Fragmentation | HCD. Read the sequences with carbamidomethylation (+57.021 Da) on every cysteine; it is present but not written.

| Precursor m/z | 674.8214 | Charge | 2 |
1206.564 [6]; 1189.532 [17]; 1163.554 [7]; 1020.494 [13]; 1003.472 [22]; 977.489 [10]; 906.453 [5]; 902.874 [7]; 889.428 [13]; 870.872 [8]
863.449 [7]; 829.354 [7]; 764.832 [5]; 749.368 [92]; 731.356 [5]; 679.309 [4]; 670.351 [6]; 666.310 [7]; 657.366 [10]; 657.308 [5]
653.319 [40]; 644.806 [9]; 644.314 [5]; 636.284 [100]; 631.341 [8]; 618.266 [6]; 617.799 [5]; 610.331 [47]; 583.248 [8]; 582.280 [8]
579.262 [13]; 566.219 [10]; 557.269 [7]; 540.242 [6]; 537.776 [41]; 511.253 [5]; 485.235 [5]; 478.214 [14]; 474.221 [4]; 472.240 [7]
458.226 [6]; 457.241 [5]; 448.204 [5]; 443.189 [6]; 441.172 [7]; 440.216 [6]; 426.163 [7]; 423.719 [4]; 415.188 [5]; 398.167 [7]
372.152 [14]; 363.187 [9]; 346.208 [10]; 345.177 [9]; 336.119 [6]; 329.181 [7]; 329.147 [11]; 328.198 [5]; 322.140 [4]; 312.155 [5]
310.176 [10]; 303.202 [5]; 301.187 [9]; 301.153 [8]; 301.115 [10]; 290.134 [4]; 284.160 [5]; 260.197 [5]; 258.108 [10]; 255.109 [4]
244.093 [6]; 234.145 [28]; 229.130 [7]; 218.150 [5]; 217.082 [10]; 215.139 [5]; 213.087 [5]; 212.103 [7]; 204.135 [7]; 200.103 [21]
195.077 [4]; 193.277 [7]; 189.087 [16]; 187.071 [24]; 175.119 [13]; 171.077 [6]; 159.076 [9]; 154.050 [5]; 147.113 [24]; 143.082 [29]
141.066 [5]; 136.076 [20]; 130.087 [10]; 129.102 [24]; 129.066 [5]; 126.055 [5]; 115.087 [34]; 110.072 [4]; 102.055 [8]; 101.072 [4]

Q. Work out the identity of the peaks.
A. 147.113 = y1+, 234.145 = y2+, 363.187 = y3+, 478.214 = y4+, 579.262 = y5+, 636.284 = y6+, 749.368 = y7+, 906.453 = y8+, 1020.494 = y9+, 1206.564 = y11+, 143.082 = b2+, 200.103 = b3+, 329.147 = b4+, 443.189 = b5+, 129.102 = y1-H2O+, 130.087 = y1-NH3+, 345.177 = y3-H2O+, 731.356 = y7-H2O+, 889.428 = y8-NH3+, 1003.472 = y9-NH3+, 1189.532 = y11-NH3+, 426.163 = b5-NH3+, 583.248 = b6-NH3+, 115.087 = a2+, 301.153 = a4+, 666.310 = parent-NH3++, 101.072 = internal-AG-CO, 129.066 = internal-AG, 141.066 = internal-GT-H2O, 159.076 = internal-GT, 187.071 = internal-GE, 189.087 = internal-TD-CO, 217.082 = internal-TD, 244.093 = internal-EN, 258.108 = internal-AGE, 301.115 = internal-GEN, 328.198 = internal-R(cit)LG, 372.152 = internal-AGEN, 102.055 = imm. E

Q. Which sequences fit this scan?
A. AAGENR(cit)LGTDESK 99%